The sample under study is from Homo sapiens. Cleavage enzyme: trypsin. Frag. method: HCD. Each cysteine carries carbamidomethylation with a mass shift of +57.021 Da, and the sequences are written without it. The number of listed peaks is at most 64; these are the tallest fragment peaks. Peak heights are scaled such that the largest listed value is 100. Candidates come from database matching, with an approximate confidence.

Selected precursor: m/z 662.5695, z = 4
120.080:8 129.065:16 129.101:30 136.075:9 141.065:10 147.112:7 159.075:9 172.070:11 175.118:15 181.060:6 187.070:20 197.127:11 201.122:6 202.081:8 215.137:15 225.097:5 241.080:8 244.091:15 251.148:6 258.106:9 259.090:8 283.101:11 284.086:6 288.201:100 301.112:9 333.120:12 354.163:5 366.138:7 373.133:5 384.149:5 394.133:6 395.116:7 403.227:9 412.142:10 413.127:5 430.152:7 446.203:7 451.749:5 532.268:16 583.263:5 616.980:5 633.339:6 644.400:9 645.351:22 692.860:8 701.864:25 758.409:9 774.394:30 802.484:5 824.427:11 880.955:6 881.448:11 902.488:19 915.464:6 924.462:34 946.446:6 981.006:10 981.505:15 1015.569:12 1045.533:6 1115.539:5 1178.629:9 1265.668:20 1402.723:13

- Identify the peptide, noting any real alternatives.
  AGEGNEEISNMIHSYIKEIEDLR
ID confidence: high

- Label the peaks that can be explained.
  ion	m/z
b2	129.07
Y immonium	136.08
int(GE-CO)	159.08
int(GN)	172.07
y1	175.12
int(GE)	187.07
int(IS)	201.12
int(SN)	202.08
int(HS)	225.10
int(EE-H2O)	241.08
int(NE)	244.09
int(IH)	251.15
b3	258.11
int(EE)	259.09
int(EGN-H2O)	283.10
y2	288.20
int(EGN)	301.11
int(SNM)	333.12
int(NEE)	373.13
y3	403.23
b5-NH3	412.14
int(EGNE)	430.15
int(ISNM)	446.20
y7²⁺	451.75
y4	532.27
y10²⁺	633.34
y5	645.35
y11-H2O²⁺	692.86
y11²⁺	701.86
y12²⁺	758.41
y6	774.39
y14²⁺	880.96
y14²⁺+i	881.45
y7	902.49
y15-H2O²⁺	915.46
y15²⁺	924.46
y16²⁺	981.01
y16²⁺+i	981.51
y8	1015.57
y17²⁺	1045.53
y9	1178.63
y10	1265.67
y11	1402.72